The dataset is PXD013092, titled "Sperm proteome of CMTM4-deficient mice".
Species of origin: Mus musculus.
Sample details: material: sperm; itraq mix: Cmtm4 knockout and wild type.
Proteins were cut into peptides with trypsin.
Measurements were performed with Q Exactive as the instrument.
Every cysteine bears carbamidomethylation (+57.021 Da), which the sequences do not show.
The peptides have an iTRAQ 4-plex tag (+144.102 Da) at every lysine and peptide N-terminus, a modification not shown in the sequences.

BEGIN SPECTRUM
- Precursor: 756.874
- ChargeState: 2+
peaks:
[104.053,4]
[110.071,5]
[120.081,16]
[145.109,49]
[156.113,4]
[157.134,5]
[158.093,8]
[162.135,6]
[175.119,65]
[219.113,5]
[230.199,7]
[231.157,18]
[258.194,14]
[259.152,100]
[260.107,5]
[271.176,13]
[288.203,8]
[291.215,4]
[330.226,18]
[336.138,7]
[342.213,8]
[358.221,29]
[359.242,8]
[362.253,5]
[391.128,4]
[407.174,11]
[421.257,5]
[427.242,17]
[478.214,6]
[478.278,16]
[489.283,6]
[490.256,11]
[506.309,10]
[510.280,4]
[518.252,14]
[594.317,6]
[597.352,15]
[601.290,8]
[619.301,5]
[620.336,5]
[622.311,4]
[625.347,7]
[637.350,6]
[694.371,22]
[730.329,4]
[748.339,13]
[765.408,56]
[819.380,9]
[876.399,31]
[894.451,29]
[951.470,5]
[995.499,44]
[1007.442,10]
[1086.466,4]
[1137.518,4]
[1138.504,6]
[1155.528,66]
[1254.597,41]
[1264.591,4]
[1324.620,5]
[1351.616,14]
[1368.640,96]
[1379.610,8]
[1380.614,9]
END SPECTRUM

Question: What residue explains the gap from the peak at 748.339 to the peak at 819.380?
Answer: The gap amounts to 71.041; the matching residue is alanine (A) at residue mass 71.037.

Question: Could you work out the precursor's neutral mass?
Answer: Mass (neutral) 1511.733 Da, computed as (m/z − 1.00728) × 2.

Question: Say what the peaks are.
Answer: 175.119 [y1 +R]; 288.203 [y2 +I]; 359.242 [y3 +A]; 506.309 [y4 +F]; 637.350 [y5 +M]; 694.371 [y6 +G]; 765.408 [y7 +A]; 894.451 [y8 +E]; 995.499 [y9 +T]; 1155.528 [y10 +C]; 1254.597 [y11 +V]; 259.152 [b1 +N]; 358.221 [b2 +V]; 518.252 [b3 +C]; 619.301 [b4 +T]; 748.339 [b5 +E]; 819.380 [b6 +A]; 876.399 [b7 +G]; 1007.442 [b8 +M]; 158.093 [y1-NH3]; 271.176 [y2-NH3]; 342.213 [y3-NH3]; 489.283 [y4-NH3]; 1137.518 [y10-H2O]; 1138.504 [y10-NH3]; 601.290 [b4-H2O]; 730.329 [b5-H2O]; 231.157 [a1]; 330.226 [a2]; 490.256 [a3]; 219.113 [internal FA]; 260.107 [internal VC]; 336.138 [internal GMF]; 391.128 [internal CTE]; 407.174 [internal AGMF]; 104.053 [immonium M]; 120.081 [immonium F]; 145.109 [whole tag]

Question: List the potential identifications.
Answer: NVCTEAGMFAIR (confidence 99%)

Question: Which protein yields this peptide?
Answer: 26S proteasome regulatory subunit 10B (Psmc6, P62334), residues 345 to 356.

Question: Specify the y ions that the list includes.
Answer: y1, y2, y3, y4, y5, y6, y7, y8, y9, y10 and y11.

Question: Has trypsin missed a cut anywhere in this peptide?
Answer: No missed cleavages.

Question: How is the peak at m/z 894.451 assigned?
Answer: The peak at m/z 894.451 is assigned to y8, which represents the last 8 residues (EAGMFAIR), charge 1+.